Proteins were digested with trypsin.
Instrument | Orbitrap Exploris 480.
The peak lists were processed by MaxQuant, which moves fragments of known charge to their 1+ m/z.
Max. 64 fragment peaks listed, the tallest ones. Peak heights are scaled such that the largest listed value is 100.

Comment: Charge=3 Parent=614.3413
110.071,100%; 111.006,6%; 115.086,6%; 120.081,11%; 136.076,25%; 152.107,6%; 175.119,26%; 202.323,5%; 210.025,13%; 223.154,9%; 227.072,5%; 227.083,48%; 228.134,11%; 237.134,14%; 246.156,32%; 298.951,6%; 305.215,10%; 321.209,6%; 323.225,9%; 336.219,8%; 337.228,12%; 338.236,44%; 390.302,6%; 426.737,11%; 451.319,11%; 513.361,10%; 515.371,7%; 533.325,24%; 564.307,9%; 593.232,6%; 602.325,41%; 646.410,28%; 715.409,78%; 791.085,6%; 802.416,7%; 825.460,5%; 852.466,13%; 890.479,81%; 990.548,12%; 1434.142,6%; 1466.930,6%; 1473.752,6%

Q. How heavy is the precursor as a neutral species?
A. Subtract 1.00728 from the m/z and multiply the result by 3: 1840.002 Da.

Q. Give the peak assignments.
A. 110.07 = imm. H, 175.12 = y1, 228.13 = int. LN, 237.13 = int. VH, 246.16 = y2, 305.22 = tag ion, 390.30 = a1, 426.74 = y7++, 533.33 = b2, 602.33 = y5, 646.41 = b3, 715.41 = y6, 852.47 = y7, 890.48 = b5

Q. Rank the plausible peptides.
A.
1. [TMTpro]-LDLEDVHLNIEAR, probability 99%

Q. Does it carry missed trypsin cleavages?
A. Count: 0.

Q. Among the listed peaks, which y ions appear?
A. y1, y2, y5, y6 and y7.

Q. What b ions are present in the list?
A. b2, b3 and b5.